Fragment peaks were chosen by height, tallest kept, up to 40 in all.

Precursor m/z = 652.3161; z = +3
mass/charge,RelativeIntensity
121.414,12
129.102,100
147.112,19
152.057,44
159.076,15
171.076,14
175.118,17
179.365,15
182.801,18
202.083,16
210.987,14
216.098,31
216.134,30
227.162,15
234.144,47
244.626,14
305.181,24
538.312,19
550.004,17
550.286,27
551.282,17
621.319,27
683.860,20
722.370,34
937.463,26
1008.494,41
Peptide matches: {"ASNTSEAASKASQTASSAASK": "90%"}
Elemental formula: C76H131N25O35
Theoretical neutral mass: 1953.9239 Da
Bonds covered: 9 of 20
Observed mass: 1953.926 Da
Specificity: one end was not made by the enzyme
Order not fixed by the main ion series: A1-S2, N3-K10, S12-Q13, S16-A18
Assigned peaks: 129.102: y1-H2O, 147.112: y1, 159.076: b2, 202.083: internal SN, 216.098: internal NT, 216.134: y2-H2O, 234.144: y2, 305.181: y3, 550.286: y6, 621.319: y7, 722.370: y8, 937.463: y10, 1008.494: y11

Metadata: The sample: material: conidial surface peptides (trypsin shaving); medium: potato dextrose agar. Digestion protease: trypsin. Data were collected on Q Exactive HF.